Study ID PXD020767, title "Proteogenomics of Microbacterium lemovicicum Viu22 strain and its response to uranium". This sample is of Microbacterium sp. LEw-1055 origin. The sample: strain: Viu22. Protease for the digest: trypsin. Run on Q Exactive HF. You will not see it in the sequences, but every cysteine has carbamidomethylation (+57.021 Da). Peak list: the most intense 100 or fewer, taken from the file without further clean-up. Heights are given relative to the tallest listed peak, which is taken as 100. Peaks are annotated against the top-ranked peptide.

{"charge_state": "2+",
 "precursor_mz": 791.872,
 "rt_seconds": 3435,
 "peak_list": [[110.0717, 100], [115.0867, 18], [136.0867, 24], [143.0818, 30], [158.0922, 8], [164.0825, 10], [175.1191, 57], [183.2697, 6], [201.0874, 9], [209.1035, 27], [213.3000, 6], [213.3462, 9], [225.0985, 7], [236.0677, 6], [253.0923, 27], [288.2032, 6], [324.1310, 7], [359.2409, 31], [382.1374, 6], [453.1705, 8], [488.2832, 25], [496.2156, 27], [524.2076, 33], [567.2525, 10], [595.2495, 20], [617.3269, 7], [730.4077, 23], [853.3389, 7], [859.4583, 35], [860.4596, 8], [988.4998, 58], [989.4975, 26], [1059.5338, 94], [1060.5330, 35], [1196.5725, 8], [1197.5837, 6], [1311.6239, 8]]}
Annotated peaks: y1 = 175.12; y2 = 288.20; y3 = 359.24; y4 = 488.28; y5 = 617.33; y6 = 730.41; y7 = 859.46; y8 = 988.50; y9 = 1059.53; y11 = 1311.62; b2 = 143.08; b5 = 524.21; b6 = 595.25; b8 = 853.34; y1-NH3 = 158.09; a2 = 115.09; a5 = 496.22; a6 = 567.25; internal AE = 201.09; internal HA = 209.10; internal DH-CO = 225.10; internal DH = 253.09; internal DHA = 324.13; internal EDH = 382.14; internal AEDH = 453.17; immonium H = 110.07; y7 iso1 = 860.46; y8 iso1 = 989.50; y9 iso1 = 1060.53
Best candidate: AAEDHAEEIEEALR (0.99)
Mods: none
Elemental formula: C65H103N19O27
Monoisotopic mass: 1581.7271 Da
Matched intensity: 91%
Cleavages seen: 11 of 13
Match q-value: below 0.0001
From protein: Cell division protein FtsZ (ftsZ, A0A2T7WW93)
Stretches of unproven order: D4-H5